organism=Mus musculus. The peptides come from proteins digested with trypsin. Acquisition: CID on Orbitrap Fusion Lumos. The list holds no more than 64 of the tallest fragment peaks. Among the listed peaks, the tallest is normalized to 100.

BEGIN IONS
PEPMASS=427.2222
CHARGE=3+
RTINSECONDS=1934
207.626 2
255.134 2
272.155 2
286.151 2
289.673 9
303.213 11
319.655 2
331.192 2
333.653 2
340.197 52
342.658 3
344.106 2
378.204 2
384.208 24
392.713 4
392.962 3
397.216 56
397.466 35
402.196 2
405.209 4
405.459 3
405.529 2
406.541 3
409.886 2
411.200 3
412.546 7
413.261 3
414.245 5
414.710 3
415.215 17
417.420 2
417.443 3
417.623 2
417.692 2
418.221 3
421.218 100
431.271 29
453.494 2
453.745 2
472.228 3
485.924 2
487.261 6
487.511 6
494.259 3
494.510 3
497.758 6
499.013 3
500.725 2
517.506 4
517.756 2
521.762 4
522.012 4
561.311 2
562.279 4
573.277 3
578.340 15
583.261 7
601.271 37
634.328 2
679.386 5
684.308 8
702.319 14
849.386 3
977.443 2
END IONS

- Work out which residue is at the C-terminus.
  R = arginine.

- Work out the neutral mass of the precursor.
  1278.645 Da, the result of (m/z minus 1.00728) times 3.

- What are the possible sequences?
  ERWETFQKR (near certain)

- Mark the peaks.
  {"303.21": "y2", "431.27": "y3", "578.34": "y4", "289.67": "y4^2", "679.39": "y5", "340.20": "y5^2", "497.76": "y7^2", "384.21": "y8^3", "286.15": "b2", "472.23": "b3", "601.27": "b4", "702.32": "b5", "849.39": "b6", "977.44": "b7", "413.26": "y3-H2O", "414.25": "y3-NH3", "207.63": "y3-NH3^2", "561.31": "y4-NH3", "331.19": "y5-H2O^2", "583.26": "b4-H2O", "684.31": "b5-H2O", "342.66": "b5-H2O^2", "573.28": "a4", "421.22": "p-H2O^3"}